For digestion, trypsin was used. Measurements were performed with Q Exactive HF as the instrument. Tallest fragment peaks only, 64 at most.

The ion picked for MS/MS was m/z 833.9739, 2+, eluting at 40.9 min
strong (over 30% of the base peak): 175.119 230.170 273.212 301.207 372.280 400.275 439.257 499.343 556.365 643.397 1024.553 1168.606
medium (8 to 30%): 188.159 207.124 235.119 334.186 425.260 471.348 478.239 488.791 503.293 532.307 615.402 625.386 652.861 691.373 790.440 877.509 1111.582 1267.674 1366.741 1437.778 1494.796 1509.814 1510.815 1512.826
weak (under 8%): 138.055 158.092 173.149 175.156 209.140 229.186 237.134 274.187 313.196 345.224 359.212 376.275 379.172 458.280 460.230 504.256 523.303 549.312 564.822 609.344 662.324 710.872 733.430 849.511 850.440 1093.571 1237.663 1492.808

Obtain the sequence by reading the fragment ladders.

In neutral form, the 2+ precursor at m/z 833.9739 has a mass of 1665.933 Da.

From a start of water plus a proton (19.018), the y ions read from the C-terminal end:
y1 175.119: +156.101 = R
y2 274.187: +99.068 = V
y3 345.224: +71.037 = A
y5 503.293: +158.069 = a gap that could be A + S, or G + T
y7 691.373: +188.080 = a gap that could be G + M, or S + T
y8 790.440: +99.067 = V
y10 1024.553: +234.113 = a gap that could be A + Y, or F + S, or H + P
y11 1111.582: +87.029 = S
y12 1168.606: +57.024 = G
y13 1267.674: +99.068 = V
y14 1366.741: +99.067 = V
From: last y ion; to: whole peptide (MH+); difference: 300.20 = A with the terminal +229.16

Beginning at a proton (1.007), read the b ions from the N-terminus:
b1 301.207: +300.200 = A with the terminal +229.16
b2 400.275: +99.068 = V
b3 499.343: +99.068 = V
b4 556.365: +57.022 = G
b5 643.397: +87.032 = S
b7 877.509: +234.112 = a gap that could be A + Y, or F + S, or H + P

Result: [TMT6plex]-AVVGS[234.112]V[188.080][158.069]AVR, incomplete where a mass is shown.

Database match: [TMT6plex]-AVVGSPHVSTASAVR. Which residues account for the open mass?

The gap of 234.112 is PH, calculated 234.112.
The gap of 188.080 is ST, calculated 188.080.
The gap of 158.069 is AS, calculated 158.069.
Calculated mass 1665.937 Da; observed 1665.933 Da.

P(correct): 99%
Assigned peaks: y1-NH3 = 158.092, y1 = 175.119, int PH-CO = 207.124, int HV-CO = 209.140, whole tag = 230.170, int PH = 235.119, int HV = 237.134, a1 = 273.212, y2 = 274.187, b1 = 301.207, int PHV = 334.186, y3 = 345.224, a2 = 372.280, int GSPH = 379.172, b2 = 400.275, b7²⁺ = 439.257, a3 = 471.348, b8²⁺ = 488.791, b3 = 499.343, y5 = 503.293, b9-H2O²⁺ = 523.303, b9²⁺ = 532.307, b4 = 556.365, b11-H2O²⁺ = 609.344, a5 = 615.402, b5-H2O = 625.386, b5 = 643.397, b12-H2O²⁺ = 652.861, y7 = 691.373, y8 = 790.440, a7 = 849.511, b7 = 877.509, y10 = 1024.553, y11-H2O = 1093.571, y11 = 1111.582, y12 = 1168.606, y13 = 1267.674, y14 = 1366.741